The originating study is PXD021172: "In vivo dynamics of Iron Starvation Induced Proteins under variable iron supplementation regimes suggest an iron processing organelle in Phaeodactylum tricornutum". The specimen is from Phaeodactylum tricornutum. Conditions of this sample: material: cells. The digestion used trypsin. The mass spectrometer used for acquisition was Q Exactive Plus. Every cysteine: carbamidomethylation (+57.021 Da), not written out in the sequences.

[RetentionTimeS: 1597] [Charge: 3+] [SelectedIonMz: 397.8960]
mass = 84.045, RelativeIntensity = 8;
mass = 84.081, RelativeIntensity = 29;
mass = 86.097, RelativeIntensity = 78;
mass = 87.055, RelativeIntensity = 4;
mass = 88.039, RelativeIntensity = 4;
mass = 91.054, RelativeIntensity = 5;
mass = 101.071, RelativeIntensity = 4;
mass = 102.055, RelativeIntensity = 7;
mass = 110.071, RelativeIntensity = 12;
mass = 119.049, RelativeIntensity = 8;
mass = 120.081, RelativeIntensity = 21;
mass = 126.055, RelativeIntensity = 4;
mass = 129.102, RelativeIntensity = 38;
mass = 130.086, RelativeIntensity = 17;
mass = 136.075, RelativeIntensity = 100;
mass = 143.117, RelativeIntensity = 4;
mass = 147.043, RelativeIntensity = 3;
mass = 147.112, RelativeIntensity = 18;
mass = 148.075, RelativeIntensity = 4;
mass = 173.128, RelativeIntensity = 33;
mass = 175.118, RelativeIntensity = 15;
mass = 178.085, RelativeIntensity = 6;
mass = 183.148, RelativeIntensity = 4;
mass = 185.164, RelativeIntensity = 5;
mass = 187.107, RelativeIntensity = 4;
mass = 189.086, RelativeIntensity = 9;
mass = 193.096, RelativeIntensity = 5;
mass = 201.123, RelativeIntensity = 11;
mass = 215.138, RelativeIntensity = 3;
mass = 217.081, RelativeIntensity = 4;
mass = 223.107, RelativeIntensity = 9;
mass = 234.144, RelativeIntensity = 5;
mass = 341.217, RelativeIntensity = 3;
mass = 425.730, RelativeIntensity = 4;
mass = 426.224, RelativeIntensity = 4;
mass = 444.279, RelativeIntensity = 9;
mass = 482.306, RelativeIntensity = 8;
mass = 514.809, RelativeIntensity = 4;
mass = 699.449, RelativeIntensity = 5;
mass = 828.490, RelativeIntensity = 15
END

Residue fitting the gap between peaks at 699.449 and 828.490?
Spacing 129.041 -> glutamate (E), residue mass 129.043.

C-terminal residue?
K (lysine).

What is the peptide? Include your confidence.
YSIEVRPTVK [secure, 99%]

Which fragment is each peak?
84.05 E-H2O immonium; 84.08 K-NH3 immonium; 86.10 L/I immonium; 102.06 E immonium; 129.10 y1-H2O; 130.09 y1-NH3; 136.08 Y immonium; 147.11 y1; 173.13 internal-SI-CO; 201.12 internal-SI; 223.11 a2; 444.28 y4; 514.81 y9 2+; 699.45 y6; 828.49 y7

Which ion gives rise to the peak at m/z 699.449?
Ion y6 is the peak at m/z 699.449: the last 6 residues (VRPTVK), charge 1+.